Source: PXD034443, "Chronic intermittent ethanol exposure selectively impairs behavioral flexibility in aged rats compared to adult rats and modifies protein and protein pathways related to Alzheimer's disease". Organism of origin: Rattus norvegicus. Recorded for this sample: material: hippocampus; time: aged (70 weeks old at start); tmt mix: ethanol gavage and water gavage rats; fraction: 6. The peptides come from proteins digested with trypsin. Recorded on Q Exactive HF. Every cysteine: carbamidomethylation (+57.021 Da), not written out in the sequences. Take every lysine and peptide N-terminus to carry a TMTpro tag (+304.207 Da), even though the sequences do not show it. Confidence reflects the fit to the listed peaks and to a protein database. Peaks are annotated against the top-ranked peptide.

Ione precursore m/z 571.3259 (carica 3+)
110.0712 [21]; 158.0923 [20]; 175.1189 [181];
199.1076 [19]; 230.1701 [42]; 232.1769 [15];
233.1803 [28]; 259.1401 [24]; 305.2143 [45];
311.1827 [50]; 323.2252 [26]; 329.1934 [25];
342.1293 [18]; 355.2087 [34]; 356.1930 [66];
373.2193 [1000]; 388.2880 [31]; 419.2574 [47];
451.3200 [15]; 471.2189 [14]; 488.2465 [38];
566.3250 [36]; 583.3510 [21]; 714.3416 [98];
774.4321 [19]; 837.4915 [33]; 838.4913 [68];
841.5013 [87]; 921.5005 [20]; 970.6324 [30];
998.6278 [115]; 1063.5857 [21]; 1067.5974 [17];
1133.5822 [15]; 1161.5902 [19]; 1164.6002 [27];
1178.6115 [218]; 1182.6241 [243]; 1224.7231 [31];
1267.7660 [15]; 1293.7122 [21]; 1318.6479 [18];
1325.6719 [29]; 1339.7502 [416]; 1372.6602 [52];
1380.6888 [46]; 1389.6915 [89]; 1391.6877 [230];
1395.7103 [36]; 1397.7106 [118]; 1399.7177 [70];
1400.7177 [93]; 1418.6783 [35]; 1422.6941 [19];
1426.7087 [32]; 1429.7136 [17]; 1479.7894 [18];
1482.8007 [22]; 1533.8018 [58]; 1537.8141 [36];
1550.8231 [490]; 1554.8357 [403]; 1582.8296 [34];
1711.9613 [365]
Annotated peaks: 158.0923: y1-NH3 | 175.1189: y1 | 259.1401: y2-NH3 | 305.2143: tag ion | 342.1293: int(PED) | 355.2087: y3-H2O | 356.1930: y3-NH3 | 373.2193: y3 | 419.2574: b1 | 471.2189: y4-NH3 | 488.2465: y4 | 566.3250: b2 | 714.3416: y6 | 774.4321: int(KPED) | 970.6324: a3 | 998.6278: b3 | 1224.7231: b5 | 1293.7122: y8 | 1339.7502: b6 | 1711.9613: p
Likeliest peptide: NFKPEDPTR
Probability: 99%
Mods: only the fixed ones; Calculated mass: 1710.9550 Da; Intensity explained: 46%; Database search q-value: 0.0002; Source protein: Dynamin-3 (Dnm3, Q08877); Residues whose order the peaks leave open: P4-E5, P7-T8